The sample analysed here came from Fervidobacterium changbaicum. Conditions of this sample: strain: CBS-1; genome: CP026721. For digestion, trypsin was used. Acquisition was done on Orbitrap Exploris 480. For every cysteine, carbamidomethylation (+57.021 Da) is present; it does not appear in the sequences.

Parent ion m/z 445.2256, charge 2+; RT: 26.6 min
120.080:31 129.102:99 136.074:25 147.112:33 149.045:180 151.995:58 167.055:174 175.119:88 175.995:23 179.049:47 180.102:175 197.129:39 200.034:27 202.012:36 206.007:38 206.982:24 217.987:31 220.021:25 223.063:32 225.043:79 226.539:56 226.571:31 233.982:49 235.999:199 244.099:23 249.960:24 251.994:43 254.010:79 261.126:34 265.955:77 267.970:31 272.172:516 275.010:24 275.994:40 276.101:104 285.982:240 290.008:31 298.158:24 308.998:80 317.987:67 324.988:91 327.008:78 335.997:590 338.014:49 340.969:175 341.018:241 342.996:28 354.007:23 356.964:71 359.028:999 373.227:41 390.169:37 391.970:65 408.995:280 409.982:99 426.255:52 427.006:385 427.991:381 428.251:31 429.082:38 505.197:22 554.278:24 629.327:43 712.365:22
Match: no peptide assigned
Precursor neutral mass: 888.437 Da